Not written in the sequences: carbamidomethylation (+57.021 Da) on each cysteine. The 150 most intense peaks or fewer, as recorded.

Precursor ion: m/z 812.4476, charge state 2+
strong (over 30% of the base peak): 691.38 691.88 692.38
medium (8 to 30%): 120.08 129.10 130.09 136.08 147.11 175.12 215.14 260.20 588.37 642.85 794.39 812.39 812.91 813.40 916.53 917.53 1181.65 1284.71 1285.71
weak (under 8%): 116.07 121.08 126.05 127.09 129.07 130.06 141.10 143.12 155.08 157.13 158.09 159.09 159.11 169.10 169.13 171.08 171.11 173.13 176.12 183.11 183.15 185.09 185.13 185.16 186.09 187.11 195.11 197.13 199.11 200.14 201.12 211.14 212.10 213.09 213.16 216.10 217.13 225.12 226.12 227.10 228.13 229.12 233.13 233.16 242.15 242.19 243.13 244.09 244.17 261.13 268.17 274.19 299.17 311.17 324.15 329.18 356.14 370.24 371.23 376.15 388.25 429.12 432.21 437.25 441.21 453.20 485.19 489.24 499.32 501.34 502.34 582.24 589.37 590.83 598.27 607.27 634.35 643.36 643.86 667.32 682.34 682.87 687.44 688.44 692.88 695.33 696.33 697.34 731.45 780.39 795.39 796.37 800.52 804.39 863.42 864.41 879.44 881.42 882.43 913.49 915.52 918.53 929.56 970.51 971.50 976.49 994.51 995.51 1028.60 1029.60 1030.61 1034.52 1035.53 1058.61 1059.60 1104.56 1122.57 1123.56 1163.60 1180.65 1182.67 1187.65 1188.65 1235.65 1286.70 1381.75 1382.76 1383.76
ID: ELPPEEELVSLQLK, probability 99%
Modified residues: none | Elemental formula: C73H122N16O25 | Theoretical neutral mass: 1622.8767 Da | Share of listed intensity explained: 60% | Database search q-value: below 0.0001 | Organism: Mus musculus | Precursor neutral mass: 1622.881 Da
Explained peaks:
- y12++, 691.38
- y12++ iso1, 691.88
- y12++ iso2, 692.38
- y1-H2O, 129.10
- a2, 215.14
- y11, 1284.71
- y1, 147.11
- y11++, 642.85
- y11 iso1, 1285.71
- y2, 260.20
- y5, 588.37
- y1-NH3, 130.09
- b2, 243.13
- b6, 695.33
- y11++ iso1, 643.36
- y9, 1058.61
- int SL, 201.12
- y6, 687.44
- y12, 1381.75
- int PE, 227.10
- int PPE, 324.15
- y8, 929.56
- int PPEEE, 582.24
- int PPEE, 453.20
- y7, 800.52
- y10, 1187.65
- int SLQ, 329.18
- y12 iso1, 1382.76
- int LV-CO, 185.16
- int PE-CO, 199.11
- y11 iso2, 1286.70
- int LP-CO, 183.15
- y3-NH3, 371.23
- y9 iso1, 1059.60
- int SL-CO, 173.13
- y11++ iso2, 643.86
- int VS, 187.11
- y12-NH3++, 682.87
- y3, 388.25
- int LQ, 242.15
- y10 iso1, 1188.65
- int LV, 213.16
- y3-H2O, 370.24
- int LP, 211.14
- y5 iso1, 589.37
- int VS-H2O, 169.10
- int PEEELV, 697.34
- int PEEEL, 598.27
- b2-H2O, 225.12
- int PEE, 356.14
- y6 iso1, 688.44
- b6 iso1, 696.33
- y2-H2O, 242.19
- y12++ iso3, 692.88
- int VS-CO, 159.11
- int PP, 195.11
- y12 iso2, 1383.76
- int SLQ-H2O, 311.17
- int SL-H2O, 183.11
- y4, 501.34
- int PEEE, 485.19

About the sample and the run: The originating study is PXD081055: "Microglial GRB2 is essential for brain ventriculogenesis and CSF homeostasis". Source species: Mus musculus. Sample conditions: material: whole brain; genotype: microglia-specific Grb2 knockout (Cx3cr1-Cre Grb2 fl/fl); health: hydrocephalus. The proteins were cleaved with trypsin. Fragmentation by HCD; spectra measured on Q Exactive Plus.